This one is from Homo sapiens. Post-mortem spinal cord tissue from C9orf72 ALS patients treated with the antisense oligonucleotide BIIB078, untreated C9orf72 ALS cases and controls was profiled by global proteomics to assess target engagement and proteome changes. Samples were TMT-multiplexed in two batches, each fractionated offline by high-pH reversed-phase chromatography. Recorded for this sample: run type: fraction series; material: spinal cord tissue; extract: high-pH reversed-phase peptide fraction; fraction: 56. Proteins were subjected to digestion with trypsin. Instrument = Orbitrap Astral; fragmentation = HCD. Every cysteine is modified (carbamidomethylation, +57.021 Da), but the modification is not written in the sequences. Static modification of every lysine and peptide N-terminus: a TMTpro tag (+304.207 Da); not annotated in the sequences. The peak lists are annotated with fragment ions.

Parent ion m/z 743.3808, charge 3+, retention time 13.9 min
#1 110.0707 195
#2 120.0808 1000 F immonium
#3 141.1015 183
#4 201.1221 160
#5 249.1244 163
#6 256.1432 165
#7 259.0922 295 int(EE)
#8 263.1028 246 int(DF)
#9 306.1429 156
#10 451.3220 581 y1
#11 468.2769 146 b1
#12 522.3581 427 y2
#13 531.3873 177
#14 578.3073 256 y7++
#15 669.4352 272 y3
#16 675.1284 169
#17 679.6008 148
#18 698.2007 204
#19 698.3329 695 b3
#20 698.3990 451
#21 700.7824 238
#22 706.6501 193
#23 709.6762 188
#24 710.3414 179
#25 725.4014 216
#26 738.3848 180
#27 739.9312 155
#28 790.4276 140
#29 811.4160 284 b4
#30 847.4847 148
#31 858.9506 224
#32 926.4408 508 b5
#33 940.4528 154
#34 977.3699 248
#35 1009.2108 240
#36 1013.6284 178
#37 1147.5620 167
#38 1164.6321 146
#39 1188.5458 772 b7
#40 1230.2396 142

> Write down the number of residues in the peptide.
13 residues in total.

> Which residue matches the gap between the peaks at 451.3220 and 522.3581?
Here the gap is 71.0361, a match for alanine (A) with its residue mass of 71.0371.

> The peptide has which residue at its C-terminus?
It is lysine (K).

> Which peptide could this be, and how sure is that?
#1 YDDIDFDIEEFAK (high)

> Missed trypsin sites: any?
No missed cleavages.

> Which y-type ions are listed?
y1, y2, y3 and y7.

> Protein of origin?
Cytosolic non-specific dipeptidase (CNDP2, Q96KP4), residues 277 to 289.